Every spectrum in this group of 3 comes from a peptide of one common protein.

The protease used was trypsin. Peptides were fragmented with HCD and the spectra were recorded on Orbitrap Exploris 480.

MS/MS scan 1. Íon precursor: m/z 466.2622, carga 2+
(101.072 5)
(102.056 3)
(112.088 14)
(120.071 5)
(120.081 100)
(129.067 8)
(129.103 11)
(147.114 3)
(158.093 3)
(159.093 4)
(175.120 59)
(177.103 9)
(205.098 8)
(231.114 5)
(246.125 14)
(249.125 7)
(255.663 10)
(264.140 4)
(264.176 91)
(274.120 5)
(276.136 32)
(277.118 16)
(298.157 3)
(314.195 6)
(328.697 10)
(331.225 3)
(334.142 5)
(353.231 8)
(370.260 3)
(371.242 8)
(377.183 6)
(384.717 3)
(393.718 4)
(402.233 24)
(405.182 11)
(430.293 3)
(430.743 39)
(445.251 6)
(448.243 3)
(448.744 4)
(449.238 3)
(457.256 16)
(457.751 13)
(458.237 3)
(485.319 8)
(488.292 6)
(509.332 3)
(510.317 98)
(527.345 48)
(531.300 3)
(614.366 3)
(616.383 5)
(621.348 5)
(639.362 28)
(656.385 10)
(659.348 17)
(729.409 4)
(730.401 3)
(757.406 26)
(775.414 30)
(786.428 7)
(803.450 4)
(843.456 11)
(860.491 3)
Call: AGFEPVRR - 99%
Annotation: a2 at 101.072, E immonium at 102.056, R-NH3 immonium at 112.088, F immonium at 120.081, b2 at 129.067, y1-NH3 at 158.093, y1 at 175.120, internal GF-CO at 177.103, internal GF at 205.098, internal FE-CO at 249.125, y4-NH3^2 at 255.663, y4^2 at 264.176, b3 at 276.136, internal FE at 277.118, y2-NH3 at 314.195, y5^2 at 328.697, y2 at 331.225, internal GFE at 334.142, internal PVR at 353.231, a4 at 377.183, y6-NH3^2 at 393.718, y6^2 at 402.233, b4 at 405.182, y3 at 430.293, y7^2 at 430.743, precursor-H2O^2 at 457.256, precursor-NH3^2 at 457.751, y4-H2O at 509.332, y4-NH3 at 510.317, y4 at 527.345, y5-NH3 at 639.362, y5 at 656.385, a7 at 729.409, b7 at 757.406, y6-NH3 at 786.428, y6 at 803.450, y7-NH3 at 843.456

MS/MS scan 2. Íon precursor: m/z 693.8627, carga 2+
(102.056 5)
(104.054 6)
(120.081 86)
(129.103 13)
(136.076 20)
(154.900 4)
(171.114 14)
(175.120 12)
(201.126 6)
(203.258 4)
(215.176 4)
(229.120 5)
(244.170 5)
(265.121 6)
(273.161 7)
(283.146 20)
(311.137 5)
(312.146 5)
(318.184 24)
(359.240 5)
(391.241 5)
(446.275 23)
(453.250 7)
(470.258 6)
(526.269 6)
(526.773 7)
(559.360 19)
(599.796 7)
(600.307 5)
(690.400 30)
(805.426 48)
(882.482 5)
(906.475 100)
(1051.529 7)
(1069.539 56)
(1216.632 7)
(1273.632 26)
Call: LGFYTDMLSALR - 99%
Annotation: M immonium at 104.054, F immonium at 120.081, Y immonium at 136.076, b2 at 171.114, y1 at 175.120, internal LS at 201.126, internal YT at 265.121, b3 at 318.184, y3 at 359.240, y4 at 446.275, y9-H2O^2 at 526.269, y9-H2O^2 M+1 at 526.773, y5 at 559.360, y10-H2O^2 at 599.796, y6 at 690.400, y7 at 805.426, y8 at 906.475, y9-H2O at 1051.529, y9 at 1069.539, y11 at 1273.632

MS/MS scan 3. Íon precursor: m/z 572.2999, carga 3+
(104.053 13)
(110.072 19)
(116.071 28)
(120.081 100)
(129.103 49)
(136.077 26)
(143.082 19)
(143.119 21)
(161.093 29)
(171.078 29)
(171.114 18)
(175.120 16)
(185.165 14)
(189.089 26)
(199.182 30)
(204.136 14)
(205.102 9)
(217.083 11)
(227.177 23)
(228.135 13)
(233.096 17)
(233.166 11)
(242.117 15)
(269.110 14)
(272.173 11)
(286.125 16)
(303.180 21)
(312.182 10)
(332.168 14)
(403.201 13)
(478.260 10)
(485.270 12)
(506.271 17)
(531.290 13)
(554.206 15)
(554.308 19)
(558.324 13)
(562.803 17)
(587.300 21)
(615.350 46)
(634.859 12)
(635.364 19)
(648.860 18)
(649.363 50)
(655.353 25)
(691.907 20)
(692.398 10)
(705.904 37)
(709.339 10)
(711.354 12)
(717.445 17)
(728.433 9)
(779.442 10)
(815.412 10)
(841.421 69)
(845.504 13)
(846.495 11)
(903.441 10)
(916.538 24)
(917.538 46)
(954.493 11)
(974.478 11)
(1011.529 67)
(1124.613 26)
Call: STATMVIGLGETIEHR - 99%
Annotation: M immonium at 104.053, H immonium at 110.072, a2 at 161.093, b2-H2O at 171.078, y1 at 175.120, b2 at 189.089, internal GLG at 228.135, b3-H2O at 242.117, y2 at 312.182, internal TMV at 332.168, internal ATMV at 403.201, y9^2 at 506.271, y4 at 554.308, y10^2 at 562.803, y5 at 655.353, y7 at 841.421, y8 at 954.493, y9 at 1011.529, y10 at 1124.613

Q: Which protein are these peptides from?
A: Cyclic dehypoxanthine futalosine synthase (mqnC, A0A4V0YQV2, Solidesulfovibrio carbinolicus).

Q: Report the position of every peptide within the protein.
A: LGFYTDMLSALR (110-121), STATMVIGLGETIEHR (203-218), AGFEPVRR (331-338).

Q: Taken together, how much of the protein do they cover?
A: Sequence coverage is 10% (36 of 347 residues).